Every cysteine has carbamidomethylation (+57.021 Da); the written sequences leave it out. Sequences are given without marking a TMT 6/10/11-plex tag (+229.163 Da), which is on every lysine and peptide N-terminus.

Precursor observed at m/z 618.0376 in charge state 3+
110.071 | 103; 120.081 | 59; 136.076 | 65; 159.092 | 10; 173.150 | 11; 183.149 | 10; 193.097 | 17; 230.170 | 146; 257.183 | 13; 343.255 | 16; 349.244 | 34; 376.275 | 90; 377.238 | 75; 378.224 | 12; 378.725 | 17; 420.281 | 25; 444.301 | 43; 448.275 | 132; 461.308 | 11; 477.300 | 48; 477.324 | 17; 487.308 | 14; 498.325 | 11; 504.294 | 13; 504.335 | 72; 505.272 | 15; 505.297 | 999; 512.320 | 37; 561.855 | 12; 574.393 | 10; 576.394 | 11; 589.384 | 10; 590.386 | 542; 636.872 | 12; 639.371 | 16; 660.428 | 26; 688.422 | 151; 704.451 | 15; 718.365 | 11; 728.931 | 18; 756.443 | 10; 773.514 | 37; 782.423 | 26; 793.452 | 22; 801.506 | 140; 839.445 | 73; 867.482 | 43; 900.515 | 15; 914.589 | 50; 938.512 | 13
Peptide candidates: {"LTPFILVGYDQK": "confident"}
Mods: only the fixed ones | Monoisotopic mass: 1851.0912 Da | Matched intensity: 30% | Backbone bonds with an ion: 9 of 11 | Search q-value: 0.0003
Peaks accounted for:
110.071 | 103 = none; 120.081 | 59 = immonium F; 136.076 | 65 = immonium Y; 159.092 | 10 = none; 173.150 | 11 = none; 183.149 | 10 = none; 193.097 | 17 = none; 230.170 | 146 = cleaved tag; 257.183 | 13 = none; 343.255 | 16 = b1; 349.244 | 34 = none; 376.275 | 90 = y1; 377.238 | 75 = none; 378.224 | 12 = none; 378.725 | 17 = none; 420.281 | 25 = none; 444.301 | 43 = b2; 448.275 | 132 = none; 461.308 | 11 = none; 477.300 | 48 = none; 477.324 | 17 = none; 487.308 | 14 = y2-17; 498.325 | 11 = none; 504.294 | 13 = none; 504.335 | 72 = y2; 505.272 | 15 = none; 505.297 | 999 = none; 512.320 | 37 = none; 561.855 | 12 = none; 574.393 | 10 = none; 576.394 | 11 = none; 589.384 | 10 = none; 590.386 | 542 = none; 636.872 | 12 = none; 639.371 | 16 = none; 660.428 | 26 = a4; 688.422 | 151 = b4; 704.451 | 15 = none; 718.365 | 11 = none; 728.931 | 18 = none; 756.443 | 10 = none; 773.514 | 37 = a5; 782.423 | 26 = y4; 793.452 | 22 = none; 801.506 | 140 = b5; 839.445 | 73 = y5; 867.482 | 43 = none; 900.515 | 15 = none; 914.589 | 50 = b6; 938.512 | 13 = y6

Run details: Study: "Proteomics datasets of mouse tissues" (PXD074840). Organism of origin: Mus musculus. Conditions of this sample: strain: C57BL/6N; sex: male and female mixed in TMT set. The protein sample was treated with trypsin for digestion. MS instrument: Orbitrap Exploris 240 | fragmentation: HCD.